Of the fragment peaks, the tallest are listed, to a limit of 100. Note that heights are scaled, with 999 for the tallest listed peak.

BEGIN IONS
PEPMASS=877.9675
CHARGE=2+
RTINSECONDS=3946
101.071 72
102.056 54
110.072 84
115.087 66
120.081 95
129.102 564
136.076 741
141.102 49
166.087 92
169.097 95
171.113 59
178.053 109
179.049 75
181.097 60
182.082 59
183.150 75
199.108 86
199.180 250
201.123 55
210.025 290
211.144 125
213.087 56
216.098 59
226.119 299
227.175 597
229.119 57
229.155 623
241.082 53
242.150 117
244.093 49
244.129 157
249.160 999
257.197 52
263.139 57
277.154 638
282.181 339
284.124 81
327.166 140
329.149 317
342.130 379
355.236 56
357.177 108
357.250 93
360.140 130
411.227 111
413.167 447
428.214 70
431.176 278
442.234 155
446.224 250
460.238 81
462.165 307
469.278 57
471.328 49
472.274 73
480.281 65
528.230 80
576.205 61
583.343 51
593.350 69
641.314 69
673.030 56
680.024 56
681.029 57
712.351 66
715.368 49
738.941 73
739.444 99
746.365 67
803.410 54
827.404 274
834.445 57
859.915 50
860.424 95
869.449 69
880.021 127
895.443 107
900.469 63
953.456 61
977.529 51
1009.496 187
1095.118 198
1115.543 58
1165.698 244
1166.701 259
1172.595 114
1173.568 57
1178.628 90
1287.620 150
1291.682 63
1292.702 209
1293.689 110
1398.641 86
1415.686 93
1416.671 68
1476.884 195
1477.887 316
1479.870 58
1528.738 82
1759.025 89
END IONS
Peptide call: ILIQDGSQNTNVDKPL [confident, 99%]
Chemical formula: C75H127N21O27; Calculated mass: 1753.9210 Da; Precursor error: -0.3 ppm; Intensity explained: 18%; Bonds covered: 8 of 15; Species: Homo sapiens; Cleavage: one end was not made by the enzyme
Fragment ions: 101.071 immonium Q, 199.180 a2, 211.144 y2-H2O, 227.175 b2, 229.155 y2, 357.250 y3, 442.234 y8-NH3++, 472.274 y4, 583.343 b5, 803.410 b15-H2O++, 869.449 p-NH3++, 900.469 y8, 1172.595 y11, 1287.620 y12, 1398.641 y13-NH3, 1415.686 y13, 1528.738 y14

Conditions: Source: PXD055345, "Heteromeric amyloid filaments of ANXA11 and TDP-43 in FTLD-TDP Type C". The sample is from Homo sapiens. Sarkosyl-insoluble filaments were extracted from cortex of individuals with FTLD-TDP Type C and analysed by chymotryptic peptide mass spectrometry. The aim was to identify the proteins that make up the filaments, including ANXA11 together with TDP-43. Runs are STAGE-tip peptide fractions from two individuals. Sample details: material: prefrontal cortex, sarkosyl-insoluble filament extract; clinical group: FTLD-TDP type C; extract: sarkosyl-insoluble, chymotrypsin digest; fraction: 3. Cleaved with chymotrypsin. Instrument used: Q Exactive Plus. Fragmentation used: HCD.